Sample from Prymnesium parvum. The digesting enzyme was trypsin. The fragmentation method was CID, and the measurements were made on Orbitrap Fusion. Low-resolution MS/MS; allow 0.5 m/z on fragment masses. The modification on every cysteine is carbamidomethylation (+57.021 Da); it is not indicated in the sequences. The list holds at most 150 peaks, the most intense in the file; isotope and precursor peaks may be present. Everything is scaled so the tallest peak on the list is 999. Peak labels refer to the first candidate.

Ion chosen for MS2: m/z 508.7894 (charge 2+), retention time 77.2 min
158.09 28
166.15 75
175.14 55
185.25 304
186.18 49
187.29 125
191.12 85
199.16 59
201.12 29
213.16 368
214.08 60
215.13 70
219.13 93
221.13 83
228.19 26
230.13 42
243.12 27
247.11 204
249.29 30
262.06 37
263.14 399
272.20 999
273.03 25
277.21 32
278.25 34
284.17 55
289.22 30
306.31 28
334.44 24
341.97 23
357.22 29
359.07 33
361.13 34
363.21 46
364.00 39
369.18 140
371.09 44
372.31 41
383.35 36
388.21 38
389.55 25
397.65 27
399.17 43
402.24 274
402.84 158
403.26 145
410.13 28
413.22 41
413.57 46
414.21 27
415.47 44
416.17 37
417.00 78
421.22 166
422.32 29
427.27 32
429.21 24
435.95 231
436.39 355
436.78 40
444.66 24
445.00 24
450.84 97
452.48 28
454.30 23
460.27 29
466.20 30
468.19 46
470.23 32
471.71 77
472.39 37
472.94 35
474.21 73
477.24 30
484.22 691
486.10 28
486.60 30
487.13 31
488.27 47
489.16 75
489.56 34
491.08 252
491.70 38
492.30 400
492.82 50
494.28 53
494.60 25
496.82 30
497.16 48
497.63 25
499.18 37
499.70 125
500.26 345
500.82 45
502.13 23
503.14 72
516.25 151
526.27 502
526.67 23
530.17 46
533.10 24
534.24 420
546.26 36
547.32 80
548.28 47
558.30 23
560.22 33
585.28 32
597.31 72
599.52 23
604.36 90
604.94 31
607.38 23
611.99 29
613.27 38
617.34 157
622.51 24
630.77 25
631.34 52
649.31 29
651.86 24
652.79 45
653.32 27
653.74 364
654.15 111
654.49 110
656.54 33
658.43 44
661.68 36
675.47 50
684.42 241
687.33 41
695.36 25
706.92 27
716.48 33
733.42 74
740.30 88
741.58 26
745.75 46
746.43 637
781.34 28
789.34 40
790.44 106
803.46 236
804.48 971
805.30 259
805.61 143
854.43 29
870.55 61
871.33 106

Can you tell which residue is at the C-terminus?
K, lysine.

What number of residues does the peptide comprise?
The peptide has 9 residues.

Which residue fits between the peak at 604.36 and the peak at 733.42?
The observed gap, 129.06, agrees with the residue mass of glutamate (E), 129.04.

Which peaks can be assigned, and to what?
547.32 = y4+ | 604.36 = y5+ | 733.42 = y6+ | 804.48 = y7+ | 402.84 = y7++ | 213.16 = b2+ | 284.17 = b3+ | 413.22 = b4+ | 470.23 = b5+ | 870.55 = b8+ | 185.25 = a2+ | 499.70 = p-H2O++ | 805.30 = y7+ iso1

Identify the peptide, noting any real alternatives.
1. LVAEGWTLK (confidence 98%)

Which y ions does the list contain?
y4, y5, y6 and y7.

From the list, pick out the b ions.
b2, b3, b4, b5 and b8.

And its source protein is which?
Rab-GAP TBC domain-containing protein (AB1Y20_022268, A0AB34JGK5), residues 44 to 52.